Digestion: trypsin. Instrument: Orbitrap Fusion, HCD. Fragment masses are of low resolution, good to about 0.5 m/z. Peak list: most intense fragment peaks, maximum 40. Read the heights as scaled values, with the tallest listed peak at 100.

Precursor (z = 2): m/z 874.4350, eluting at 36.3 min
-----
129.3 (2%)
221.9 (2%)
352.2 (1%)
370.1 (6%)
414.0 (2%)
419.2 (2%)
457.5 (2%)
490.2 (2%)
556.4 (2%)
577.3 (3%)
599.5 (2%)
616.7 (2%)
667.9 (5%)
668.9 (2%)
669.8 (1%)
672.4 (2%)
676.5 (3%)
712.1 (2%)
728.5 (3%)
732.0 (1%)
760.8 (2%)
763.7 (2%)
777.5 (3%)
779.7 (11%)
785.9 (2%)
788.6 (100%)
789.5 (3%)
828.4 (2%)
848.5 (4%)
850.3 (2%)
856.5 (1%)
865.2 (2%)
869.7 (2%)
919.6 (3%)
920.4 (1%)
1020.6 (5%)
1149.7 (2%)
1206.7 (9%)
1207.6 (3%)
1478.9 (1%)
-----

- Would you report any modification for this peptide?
  Nope.

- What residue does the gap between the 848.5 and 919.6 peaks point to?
  The two peaks differ by 71.1; this matches alanine (A), residue mass 71.0.

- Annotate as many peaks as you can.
  y16(2+) = 788.6 | y16-18(2+) = 779.7 | y12 = 1206.7 | y13(2+) = 667.9 | y10 = 1020.6 | y8 = 848.5 | y7 = 777.5 | y6 = 676.5 | y9 = 919.6 | y12 13C = 1207.6 | b8 = 728.5 | y5 = 577.3 | y3 = 419.2

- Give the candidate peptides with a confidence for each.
  GDPGSKGETAATVSAPFR
Estimated confidence: 99%

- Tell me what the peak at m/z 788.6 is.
  What appears at m/z 788.6 is y16(2+), namely the last 16 residues (PGSKGETAATVSAPFR), charge 2+.

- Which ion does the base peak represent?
  The ion observed at m/z 788.6 is y16(2+). It represents the last 16 residues (PGSKGETAATVSAPFR), charge 2+.

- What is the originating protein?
  Collagen-like protein (TK0001_5335, A0A2N9AX65), residues 223 to 240.